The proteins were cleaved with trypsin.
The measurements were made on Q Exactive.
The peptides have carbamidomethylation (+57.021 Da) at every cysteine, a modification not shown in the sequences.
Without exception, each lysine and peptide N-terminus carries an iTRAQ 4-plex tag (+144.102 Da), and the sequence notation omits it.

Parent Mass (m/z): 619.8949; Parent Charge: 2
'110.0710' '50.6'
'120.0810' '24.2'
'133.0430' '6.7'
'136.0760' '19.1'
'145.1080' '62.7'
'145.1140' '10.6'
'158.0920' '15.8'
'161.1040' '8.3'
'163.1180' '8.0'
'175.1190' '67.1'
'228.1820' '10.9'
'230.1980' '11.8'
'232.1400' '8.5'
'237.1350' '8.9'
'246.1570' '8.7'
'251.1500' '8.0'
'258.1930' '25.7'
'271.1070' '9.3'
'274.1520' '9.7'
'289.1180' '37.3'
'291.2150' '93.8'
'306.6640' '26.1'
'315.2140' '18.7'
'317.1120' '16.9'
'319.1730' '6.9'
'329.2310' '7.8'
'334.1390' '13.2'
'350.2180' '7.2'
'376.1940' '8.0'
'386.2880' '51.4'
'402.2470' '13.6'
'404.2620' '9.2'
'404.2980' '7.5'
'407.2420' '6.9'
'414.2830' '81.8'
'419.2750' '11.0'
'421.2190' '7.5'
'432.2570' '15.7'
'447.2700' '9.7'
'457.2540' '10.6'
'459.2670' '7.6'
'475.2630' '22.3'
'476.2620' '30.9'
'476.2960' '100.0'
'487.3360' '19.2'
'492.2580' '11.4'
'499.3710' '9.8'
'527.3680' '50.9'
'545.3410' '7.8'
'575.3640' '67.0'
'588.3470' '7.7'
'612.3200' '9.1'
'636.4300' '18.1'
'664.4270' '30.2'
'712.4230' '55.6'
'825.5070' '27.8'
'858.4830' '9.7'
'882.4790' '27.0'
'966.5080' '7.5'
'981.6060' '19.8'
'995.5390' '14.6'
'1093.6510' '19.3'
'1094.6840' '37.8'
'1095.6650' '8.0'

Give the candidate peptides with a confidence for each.
LGVLHVGQK
Conf.: secure, 99%
Competing matches: none

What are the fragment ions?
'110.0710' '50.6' Imm-H
'120.0810' '24.2' unassigned
'133.0430' '6.7' unassigned
'136.0760' '19.1' unassigned
'145.1080' '62.7' whole tag
'145.1140' '10.6' unassigned
'158.0920' '15.8' unassigned
'161.1040' '8.3' unassigned
'163.1180' '8.0' unassigned
'175.1190' '67.1' unassigned
'228.1820' '10.9' unassigned
'230.1980' '11.8' a(1)
'232.1400' '8.5' unassigned
'237.1350' '8.9' HV internal
'246.1570' '8.7' unassigned
'251.1500' '8.0' LH internal
'258.1930' '25.7' b(1)
'271.1070' '9.3' unassigned
'274.1520' '9.7' unassigned
'289.1180' '37.3' unassigned
'291.2150' '93.8' y(1)
'306.6640' '26.1' unassigned
'315.2140' '18.7' b(2)
'317.1120' '16.9' unassigned
'319.1730' '6.9' unassigned
'329.2310' '7.8' unassigned
'334.1390' '13.2' unassigned
'350.2180' '7.2' VLH internal
'376.1940' '8.0' unassigned
'386.2880' '51.4' a(3)
'402.2470' '13.6' y(2)-NH3
'404.2620' '9.2' unassigned
'404.2980' '7.5' unassigned
'407.2420' '6.9' GVLH internal
'414.2830' '81.8' b(3)
'419.2750' '11.0' y(2)
'421.2190' '7.5' unassigned
'432.2570' '15.7' unassigned
'447.2700' '9.7' unassigned
'457.2540' '10.6' unassigned
'459.2670' '7.6' y(3)-NH3
'475.2630' '22.3' unassigned
'476.2620' '30.9' unassigned
'476.2960' '100.0' y(3)
'487.3360' '19.2' unassigned
'492.2580' '11.4' unassigned
'499.3710' '9.8' a(4)
'527.3680' '50.9' b(4)
'545.3410' '7.8' unassigned
'575.3640' '67.0' y(4)
'588.3470' '7.7' unassigned
'612.3200' '9.1' unassigned
'636.4300' '18.1' a(5)
'664.4270' '30.2' b(5)
'712.4230' '55.6' y(5)
'825.5070' '27.8' y(6)
'858.4830' '9.7' unassigned
'882.4790' '27.0' unassigned
'966.5080' '7.5' unassigned
'981.6060' '19.8' y(8)
'995.5390' '14.6' unassigned
'1093.6510' '19.3' unassigned
'1094.6840' '37.8' unassigned
'1095.6650' '8.0' unassigned

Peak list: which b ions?
b1, b2, b3, b4 and b5.

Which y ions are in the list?
y1, y2, y3, y4, y5, y6 and y8.